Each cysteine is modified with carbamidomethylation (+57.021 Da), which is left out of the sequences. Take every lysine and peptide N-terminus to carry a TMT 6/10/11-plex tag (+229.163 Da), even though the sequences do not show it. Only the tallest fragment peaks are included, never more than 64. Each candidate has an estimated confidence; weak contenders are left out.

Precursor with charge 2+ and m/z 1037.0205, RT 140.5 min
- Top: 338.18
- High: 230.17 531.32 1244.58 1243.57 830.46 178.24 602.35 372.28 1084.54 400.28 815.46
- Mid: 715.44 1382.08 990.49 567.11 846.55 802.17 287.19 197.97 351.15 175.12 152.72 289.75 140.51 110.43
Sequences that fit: {"GLMAIDCPYTGIVDYR": "99%"}
PTMs: only the fixed ones
Calculated monoisotopic mass: 2072.0274 Da
Share of listed intensity explained: 66%
Cleavages seen: 9 of 15
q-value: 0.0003
Protein: L-2-hydroxyglutarate dehydrogenase, mitochondrial (L2HGDH, A0ABI7WK43)
Location: 187-202
Protein's organism: Felis catus
Fragment annotation:
175.12: y1
230.17: whole tag
287.19: b1
338.18: y2
372.28: a2
400.28: b2
531.32: b3
602.35: b4
715.44: b5
830.46: b6
990.49: b7
1243.57: y10
1244.58: y10 13C

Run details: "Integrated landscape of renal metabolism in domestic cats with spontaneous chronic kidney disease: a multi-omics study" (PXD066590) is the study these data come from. This sample is of Felis catus origin. Experimental condition: material: kidney cortex. The proteins had been digested by trypsin. Analysis was carried out on Orbitrap Fusion Lumos.